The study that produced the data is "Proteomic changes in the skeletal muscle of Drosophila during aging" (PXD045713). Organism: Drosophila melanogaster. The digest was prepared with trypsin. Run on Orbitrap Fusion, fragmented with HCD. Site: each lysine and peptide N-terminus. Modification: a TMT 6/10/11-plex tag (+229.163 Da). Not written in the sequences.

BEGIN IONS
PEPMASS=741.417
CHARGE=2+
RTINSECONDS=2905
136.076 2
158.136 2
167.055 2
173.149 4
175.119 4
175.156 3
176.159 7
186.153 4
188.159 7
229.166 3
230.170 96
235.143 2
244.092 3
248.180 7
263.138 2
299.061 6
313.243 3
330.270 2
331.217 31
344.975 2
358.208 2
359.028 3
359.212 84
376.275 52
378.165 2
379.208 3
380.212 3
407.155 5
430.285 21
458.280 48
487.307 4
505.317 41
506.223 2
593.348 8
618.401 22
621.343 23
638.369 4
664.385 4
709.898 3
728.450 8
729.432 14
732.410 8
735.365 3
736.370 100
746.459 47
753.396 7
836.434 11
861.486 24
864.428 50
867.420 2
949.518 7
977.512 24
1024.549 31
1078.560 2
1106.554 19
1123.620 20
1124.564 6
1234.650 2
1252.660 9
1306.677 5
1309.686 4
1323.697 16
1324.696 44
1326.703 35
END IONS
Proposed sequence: EVYDQIEK - almost certain
Formula: C61[13C]8H110N12[15N]2O21; Theoretical neutral mass: 1480.8179 Da; Cleavages seen: 7 of 7
Identified fragments: y1 at 376.275 | y2 at 505.317 | y3 at 618.401 | y4 at 746.459 | y5 at 861.486 | y6 at 1024.549 | y7 at 1123.620 | b1 at 359.212 | b2 at 458.280 | b3 at 621.343 | b4 at 736.370 | b5 at 864.428 | b6 at 977.512 | b7 at 1106.554 | y2-H2O at 487.307 | y4-H2O at 728.450 | y4-NH3 at 729.432 | a1 at 331.217 | a2 at 430.285 | a3 at 593.348 | a5 at 836.434 | a6 at 949.518 | a7 at 1078.560 | precursor-H2O(2+) at 732.410 | internal VY-CO at 235.143 | internal DQ at 244.092 | internal VY at 263.138 | internal VYD at 378.165 | internal YDQ at 407.155 | internal VYDQ at 506.223 | imm(Y) at 136.076 | intact tag at 230.170